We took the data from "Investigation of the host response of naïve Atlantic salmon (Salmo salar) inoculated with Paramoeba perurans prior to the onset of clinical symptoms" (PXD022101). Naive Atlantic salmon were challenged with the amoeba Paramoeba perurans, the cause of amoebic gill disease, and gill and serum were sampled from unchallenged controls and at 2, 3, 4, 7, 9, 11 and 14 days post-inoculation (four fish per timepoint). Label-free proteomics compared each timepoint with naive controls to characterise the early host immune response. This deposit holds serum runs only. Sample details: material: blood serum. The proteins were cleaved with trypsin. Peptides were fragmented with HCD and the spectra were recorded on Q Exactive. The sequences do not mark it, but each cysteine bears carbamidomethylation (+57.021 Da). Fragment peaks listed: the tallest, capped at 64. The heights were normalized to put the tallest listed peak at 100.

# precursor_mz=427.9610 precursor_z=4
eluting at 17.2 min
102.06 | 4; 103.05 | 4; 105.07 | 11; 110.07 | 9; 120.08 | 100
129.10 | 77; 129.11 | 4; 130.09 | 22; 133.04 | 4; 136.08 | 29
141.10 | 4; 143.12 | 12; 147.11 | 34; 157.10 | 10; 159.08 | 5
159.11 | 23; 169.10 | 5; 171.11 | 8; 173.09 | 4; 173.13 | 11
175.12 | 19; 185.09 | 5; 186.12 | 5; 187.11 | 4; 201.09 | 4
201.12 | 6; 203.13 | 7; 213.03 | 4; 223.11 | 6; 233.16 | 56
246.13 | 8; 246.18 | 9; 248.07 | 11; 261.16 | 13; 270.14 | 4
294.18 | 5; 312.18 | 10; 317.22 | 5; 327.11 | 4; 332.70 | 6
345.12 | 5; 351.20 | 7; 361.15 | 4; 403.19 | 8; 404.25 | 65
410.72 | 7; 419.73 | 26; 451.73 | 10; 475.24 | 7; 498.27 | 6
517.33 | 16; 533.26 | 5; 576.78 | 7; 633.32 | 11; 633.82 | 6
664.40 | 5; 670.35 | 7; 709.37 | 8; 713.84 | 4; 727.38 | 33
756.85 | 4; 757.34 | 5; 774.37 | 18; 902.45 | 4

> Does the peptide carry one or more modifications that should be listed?
None to report.

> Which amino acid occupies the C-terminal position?
Arginine, written R.

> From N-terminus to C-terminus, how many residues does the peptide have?
It has 14 residues.

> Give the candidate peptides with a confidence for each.
VPSCLSYKGNQYHR
Confidence: 0.99

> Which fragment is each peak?
110.07 [imm(H)], 129.11 [imm(R)], 133.04 [imm(C(cam))], 136.08 [imm(Y)], 175.12 [y1+], 312.18 [y2+], 403.19 [y13++++], 451.73 [y7++], 475.24 [y3+], 533.26 [y8++], 576.78 [y9++], 633.32 [y10++], 756.85 [y12++], 757.34 [y6-NH3+], 774.37 [y6+], 902.45 [y7+]